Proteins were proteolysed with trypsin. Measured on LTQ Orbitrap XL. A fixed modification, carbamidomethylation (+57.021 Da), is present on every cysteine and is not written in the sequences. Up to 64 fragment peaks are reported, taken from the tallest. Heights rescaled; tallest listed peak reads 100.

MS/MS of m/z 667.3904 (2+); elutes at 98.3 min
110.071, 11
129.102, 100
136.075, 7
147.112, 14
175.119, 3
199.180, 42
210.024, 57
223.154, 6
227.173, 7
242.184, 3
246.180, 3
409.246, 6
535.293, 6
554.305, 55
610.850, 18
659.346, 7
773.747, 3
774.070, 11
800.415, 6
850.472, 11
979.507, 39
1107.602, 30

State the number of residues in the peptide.
It contains 11 residues.

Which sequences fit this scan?
  ILKEDVQVYVK	very high

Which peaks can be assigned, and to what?
ion	m/z
y1-H2O	129.10
immonium Y	136.08
y1	147.11
a2	199.18
b2	227.17
internal-LK	242.18
y2	246.18
y3	409.25
y9++	554.31
y10++	610.85
y7	850.47
y8	979.51
y9	1107.60

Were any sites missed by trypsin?
Missed sites: 1, after K3.